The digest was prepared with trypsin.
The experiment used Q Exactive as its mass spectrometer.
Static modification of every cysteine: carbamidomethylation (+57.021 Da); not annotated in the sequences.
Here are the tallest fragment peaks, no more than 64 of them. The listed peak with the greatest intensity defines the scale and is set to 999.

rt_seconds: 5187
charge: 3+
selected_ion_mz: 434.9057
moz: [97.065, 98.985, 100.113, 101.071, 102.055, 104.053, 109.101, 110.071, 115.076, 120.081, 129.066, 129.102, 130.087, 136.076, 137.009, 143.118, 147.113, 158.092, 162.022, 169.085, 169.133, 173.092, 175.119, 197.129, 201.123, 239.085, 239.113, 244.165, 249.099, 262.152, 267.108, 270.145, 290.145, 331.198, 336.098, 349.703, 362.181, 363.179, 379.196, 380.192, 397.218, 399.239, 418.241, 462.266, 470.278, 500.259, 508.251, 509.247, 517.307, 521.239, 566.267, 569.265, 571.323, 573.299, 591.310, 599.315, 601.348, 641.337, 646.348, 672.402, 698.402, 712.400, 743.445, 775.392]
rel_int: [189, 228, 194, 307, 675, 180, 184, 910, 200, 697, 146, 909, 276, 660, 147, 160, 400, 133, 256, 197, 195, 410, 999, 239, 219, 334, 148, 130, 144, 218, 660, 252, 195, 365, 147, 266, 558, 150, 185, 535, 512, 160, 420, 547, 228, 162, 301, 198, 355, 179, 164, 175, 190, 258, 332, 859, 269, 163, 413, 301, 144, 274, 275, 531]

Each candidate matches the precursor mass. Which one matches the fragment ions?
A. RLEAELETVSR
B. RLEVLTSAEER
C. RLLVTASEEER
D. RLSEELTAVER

Answer: A
Totals of matched b and y ions: 8 for A, 2 for B, 1 for C and 1 for D.

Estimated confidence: 99%
Annotation: 175.119 = y1, 599.315 = b5, 102.055 = imm E, 462.266 = y4, 591.310 = y5, 508.251 = y9-H2O^2+, 712.400 = b6, 573.299 = y5-H2O, 470.278 = b4, 262.152 = y2, 571.323 = a5, 399.239 = b3, 158.092 = y1-NH3